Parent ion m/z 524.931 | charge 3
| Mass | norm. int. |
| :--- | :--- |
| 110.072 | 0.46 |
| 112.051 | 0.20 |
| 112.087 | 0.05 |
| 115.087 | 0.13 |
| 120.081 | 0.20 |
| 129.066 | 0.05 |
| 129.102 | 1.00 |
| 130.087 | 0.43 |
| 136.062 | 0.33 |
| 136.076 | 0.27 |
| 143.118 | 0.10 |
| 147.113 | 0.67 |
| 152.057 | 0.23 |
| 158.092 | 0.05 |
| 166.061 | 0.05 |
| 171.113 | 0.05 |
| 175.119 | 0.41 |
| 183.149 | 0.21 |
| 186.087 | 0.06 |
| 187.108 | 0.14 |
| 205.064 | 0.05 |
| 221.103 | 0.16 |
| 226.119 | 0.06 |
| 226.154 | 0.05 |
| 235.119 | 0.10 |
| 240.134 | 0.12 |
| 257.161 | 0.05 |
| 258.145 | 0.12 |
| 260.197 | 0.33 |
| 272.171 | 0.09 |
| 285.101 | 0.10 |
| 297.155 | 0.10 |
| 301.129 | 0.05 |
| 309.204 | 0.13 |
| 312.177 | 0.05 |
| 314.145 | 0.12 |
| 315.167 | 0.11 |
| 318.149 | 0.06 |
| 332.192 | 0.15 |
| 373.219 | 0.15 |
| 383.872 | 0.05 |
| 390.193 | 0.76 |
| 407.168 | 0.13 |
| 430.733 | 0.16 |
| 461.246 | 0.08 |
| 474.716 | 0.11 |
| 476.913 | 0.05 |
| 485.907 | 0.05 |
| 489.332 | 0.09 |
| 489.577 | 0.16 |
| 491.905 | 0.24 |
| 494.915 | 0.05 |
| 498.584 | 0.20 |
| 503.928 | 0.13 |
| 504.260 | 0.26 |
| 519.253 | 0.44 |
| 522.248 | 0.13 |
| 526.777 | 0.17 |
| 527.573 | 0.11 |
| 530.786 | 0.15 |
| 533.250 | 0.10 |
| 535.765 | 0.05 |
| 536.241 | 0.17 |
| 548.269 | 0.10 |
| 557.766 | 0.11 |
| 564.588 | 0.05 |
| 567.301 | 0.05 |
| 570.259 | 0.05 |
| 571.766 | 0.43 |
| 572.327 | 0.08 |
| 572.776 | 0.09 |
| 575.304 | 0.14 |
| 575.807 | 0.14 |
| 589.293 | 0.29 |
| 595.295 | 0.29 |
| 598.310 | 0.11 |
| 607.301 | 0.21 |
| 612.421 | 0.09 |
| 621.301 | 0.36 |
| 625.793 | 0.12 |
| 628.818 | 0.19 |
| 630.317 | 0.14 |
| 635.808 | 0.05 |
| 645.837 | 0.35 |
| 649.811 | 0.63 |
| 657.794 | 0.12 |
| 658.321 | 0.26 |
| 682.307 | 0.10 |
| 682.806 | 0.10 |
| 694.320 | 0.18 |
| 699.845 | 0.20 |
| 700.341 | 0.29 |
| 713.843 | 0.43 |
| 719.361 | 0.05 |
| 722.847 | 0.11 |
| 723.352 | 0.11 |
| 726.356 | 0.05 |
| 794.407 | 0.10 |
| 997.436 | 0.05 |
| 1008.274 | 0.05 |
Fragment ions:
  147.113 y1
  332.192 y3
  794.407 y7
  630.317 y11++
  314.145 b2
  567.301 b4
  390.193 b6++
  536.241 b8++
  571.766 b9++
  621.301 b10++
  649.811 b11++
  713.843 b12++
  129.102 y1-H2O
  130.087 y1-NH3
  257.161 y2-H2O
  258.145 y2-NH3
  315.167 y3-NH3
  519.253 prec-NH3+++
  112.087 immonium R-NH3
  136.076 immonium Y
What it could be:
  [Formyl]-ERPRPDYEAVGQK (confidence 0.85)
  anything else (confidence 0.15)
Modifications: formylation on the N-terminus
Explained intensity: 37%
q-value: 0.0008
Protein match: Beta-barrel porin type 2 (CCNA_00162, A0A0H3C3X1)
Protein positions: 40-52
Species: Caulobacter vibrioides
Observed mass: 1571.771 Da

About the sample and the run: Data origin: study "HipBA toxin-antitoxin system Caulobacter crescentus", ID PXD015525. The sample under study is from Caulobacter vibrioides NA1000. Experimental condition: strain: NA1000; material: cells; genotype: wild type; time: exponential phase; medium: PYE; extract: SCX fraction, IMAC phosphopeptide enrichment. The sample was digested using trypsin. Spectra were recorded on Q Exactive using HCD fragmentation.